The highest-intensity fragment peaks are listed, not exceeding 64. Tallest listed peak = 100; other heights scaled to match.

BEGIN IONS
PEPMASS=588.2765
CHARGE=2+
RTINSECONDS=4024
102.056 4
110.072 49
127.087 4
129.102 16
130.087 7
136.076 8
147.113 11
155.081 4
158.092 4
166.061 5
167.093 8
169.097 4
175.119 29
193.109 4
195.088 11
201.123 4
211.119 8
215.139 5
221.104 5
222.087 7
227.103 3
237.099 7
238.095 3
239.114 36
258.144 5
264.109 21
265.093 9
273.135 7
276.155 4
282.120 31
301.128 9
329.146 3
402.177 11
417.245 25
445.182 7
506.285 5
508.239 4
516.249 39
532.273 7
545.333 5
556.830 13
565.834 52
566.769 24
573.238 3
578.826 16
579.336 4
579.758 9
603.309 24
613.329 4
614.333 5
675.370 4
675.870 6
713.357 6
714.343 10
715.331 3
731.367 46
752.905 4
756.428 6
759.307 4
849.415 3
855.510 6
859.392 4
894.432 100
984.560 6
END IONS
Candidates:
#1 (+43.01)-THYQADIER	99%
Precursor error: +1.5 ppm
Share of listed intensity explained: 55%
Cleavages seen: 7 of 8
Protein's organism: Homo sapiens
Order taken from the database: I7-E8
Peak identities: y1 (175.119); y3 (417.245); y4 (532.273); y5 (603.309); y6 (731.367); y7 (894.432); y8^2 (516.249); b2 (282.120); b3 (445.182); b4 (573.238); b6 (759.307); y1-17 (158.092); y6-18 (713.357); y6-17 (714.343); b2-18 (264.109); p-17^2 (579.758); int. HY-28 (273.135); int. HY (301.128); imm(E) (102.056); imm(H) (110.072); imm(Y) (136.076)

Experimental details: In terms of species, the sample is from Homo sapiens. The sample: material: cell line; strain: SNU119. Protein cleavage by trypsin. Fragmented by HCD.